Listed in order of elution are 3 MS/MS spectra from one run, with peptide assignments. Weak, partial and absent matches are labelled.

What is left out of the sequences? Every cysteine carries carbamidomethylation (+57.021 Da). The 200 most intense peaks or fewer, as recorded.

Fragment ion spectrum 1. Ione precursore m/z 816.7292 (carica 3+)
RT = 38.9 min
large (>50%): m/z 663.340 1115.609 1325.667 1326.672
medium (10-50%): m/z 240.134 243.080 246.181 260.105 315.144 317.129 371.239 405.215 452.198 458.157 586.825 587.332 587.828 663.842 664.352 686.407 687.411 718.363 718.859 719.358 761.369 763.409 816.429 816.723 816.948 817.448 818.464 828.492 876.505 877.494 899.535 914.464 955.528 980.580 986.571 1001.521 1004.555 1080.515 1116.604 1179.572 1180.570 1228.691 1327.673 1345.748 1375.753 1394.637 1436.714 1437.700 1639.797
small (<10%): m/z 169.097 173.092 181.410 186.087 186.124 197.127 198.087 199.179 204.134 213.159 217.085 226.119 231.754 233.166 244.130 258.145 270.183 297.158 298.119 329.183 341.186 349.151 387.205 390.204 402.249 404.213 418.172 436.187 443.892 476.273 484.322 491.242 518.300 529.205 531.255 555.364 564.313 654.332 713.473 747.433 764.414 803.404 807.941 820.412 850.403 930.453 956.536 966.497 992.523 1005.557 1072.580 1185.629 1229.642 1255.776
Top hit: MQGYNTLWQPGTDHASIATEVK selected as M+1 0.85
Labelled peaks: 1325.67 [y13], 1326.67 [y13 13C], 663.34 [y13^2], 663.84 [y13^2 13C], 260.11 [b2], 718.86 [y14-17^2], 317.13 [b3], 1639.80 [y15], 1327.67 [y13 13C2], 246.18 [y2], 955.53 [y9], 718.36 [y14-18^2], 818.46 [y8], 1436.71 [y14-17], 243.08 [b2-17], 719.36 [y14-17^2 13C], 956.54 [y9 13C], 820.41 [y15^2], 747.43 [y7], 654.33 [y13-18^2], 476.27 [y4], 436.19 [internal-GYNT], 329.18 [internal-NTL], 349.15 [internal-QGY]

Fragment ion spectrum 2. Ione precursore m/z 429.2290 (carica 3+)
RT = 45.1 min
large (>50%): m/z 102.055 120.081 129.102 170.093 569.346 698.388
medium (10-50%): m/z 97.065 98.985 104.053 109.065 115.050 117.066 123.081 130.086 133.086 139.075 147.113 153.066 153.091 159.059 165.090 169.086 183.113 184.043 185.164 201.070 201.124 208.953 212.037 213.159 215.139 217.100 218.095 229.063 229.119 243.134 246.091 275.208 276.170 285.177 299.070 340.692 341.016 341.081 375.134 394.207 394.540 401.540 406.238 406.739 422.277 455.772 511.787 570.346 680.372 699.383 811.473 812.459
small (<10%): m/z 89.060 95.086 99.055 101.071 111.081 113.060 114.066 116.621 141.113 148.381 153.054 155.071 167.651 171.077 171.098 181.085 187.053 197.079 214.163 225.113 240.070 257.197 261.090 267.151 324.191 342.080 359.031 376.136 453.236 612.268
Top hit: NMEVLEFFKK selected as M+1 0.99
Labelled peaks: 129.10 [y1-18], 120.08 [Imm-F], 698.39 [y5], 102.06 [Imm-E], 569.35 [y4], 811.47 [y6], 275.21 [y2], 104.05 [Imm-M], 422.28 [y3], 147.11 [y1], 218.10 [a2], 511.79 [y8-17^2], 246.09 [b2], 406.74 [y6^2 13C], 130.09 [y1-17], 455.77 [y7^2], 285.18 [y4^2], 229.06 [b2-17], 406.24 [y6^2], 680.37 [y5-18], 375.13 [b3], 570.35 [y4 13C], 340.69 [y5-18^2], 257.20 [y2-18]

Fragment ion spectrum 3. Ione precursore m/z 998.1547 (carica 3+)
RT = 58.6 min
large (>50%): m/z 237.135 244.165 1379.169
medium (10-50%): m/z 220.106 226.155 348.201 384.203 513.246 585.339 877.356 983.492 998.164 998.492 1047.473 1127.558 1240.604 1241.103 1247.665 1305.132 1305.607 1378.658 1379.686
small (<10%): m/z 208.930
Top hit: VHFEPMDAN[+0.9840]GEELFKFESTVVGGNIPK 0.50
Labelled peaks: 237.14 [b2], 1379.17 [y25^2 13C], 244.17 [y2], 1240.60 [y23^2], 1241.10 [y23^2 13C], 384.20 [b3], 1378.66 [y25^2], 513.25 [b4], 1247.67 [y12], 1305.13 [y24^2], 585.34 [y6], 226.16 [y2-18]

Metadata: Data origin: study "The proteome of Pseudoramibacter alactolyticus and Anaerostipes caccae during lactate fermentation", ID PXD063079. The study's record names Anaerostipes caccae and Pseudoramibacter alactolyticus. Proteomics of the chain-elongating bacteria Pseudoramibacter alactolyticus and Anaerostipes caccae grown on lactate with added acetate. For P. alactolyticus, the effect of leaving out acetate on the soluble proteome was also tested by comparing cultures grown on lactate with and without acetate. Sample details: material: cells; time: mid-exponential phase. Cleaved with trypsin. Precursors were fragmented using HCD; instrument: Q Exactive.